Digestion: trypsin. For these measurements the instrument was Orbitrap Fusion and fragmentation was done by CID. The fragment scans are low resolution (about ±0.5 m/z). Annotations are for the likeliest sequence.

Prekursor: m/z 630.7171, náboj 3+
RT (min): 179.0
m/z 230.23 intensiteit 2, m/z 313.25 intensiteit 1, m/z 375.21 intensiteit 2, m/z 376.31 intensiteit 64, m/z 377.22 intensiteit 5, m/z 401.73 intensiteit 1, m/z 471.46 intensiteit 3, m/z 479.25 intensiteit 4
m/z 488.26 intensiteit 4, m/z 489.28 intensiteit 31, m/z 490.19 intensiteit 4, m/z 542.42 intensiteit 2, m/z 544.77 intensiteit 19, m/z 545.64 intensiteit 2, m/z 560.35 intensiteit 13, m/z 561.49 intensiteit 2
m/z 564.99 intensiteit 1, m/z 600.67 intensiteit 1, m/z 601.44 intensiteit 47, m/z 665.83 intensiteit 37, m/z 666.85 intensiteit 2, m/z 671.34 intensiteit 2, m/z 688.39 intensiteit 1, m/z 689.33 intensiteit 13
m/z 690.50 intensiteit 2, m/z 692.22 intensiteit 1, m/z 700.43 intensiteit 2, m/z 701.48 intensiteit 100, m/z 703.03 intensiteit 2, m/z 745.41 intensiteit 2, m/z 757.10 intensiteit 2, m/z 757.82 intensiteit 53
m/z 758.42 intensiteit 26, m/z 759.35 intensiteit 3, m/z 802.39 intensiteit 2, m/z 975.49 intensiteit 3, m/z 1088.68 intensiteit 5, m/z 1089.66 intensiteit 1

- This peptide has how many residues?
  13 residues in total.

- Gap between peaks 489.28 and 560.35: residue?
  The spacing comes out at 71.07. That corresponds to alanine (A), residue mass 71.04.

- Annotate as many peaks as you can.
  - 376.31: y1
- 377.22: y1 13C
- 471.46: y2-H2O
- 479.25: b7-H2O 2+
- 488.26: b7 2+
- 489.28: y2
- 490.19: y2 13C
- 544.77: b8 2+
- 560.35: y3
- 561.49: y3 13C
- 601.44: b9 2+
- 665.83: b10 2+
- 689.33: y4
- 690.50: y4 13C
- 701.48: b11 2+
- 757.82: b12 2+
- 975.49: b7
- 1088.68: b8
- 1089.66: b8 13C

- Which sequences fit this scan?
  [TMT6plex]-GPTLFTELIEALK[TMT6plex]
How sure: 0.99

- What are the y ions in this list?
  y1, y2, y3 and y4.

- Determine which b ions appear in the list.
  b7, b8, b9, b10, b11 and b12.

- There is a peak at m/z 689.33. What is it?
  The peak at m/z 689.33 belongs to y4, i.e. the last 4 residues (EALK), charge 1+.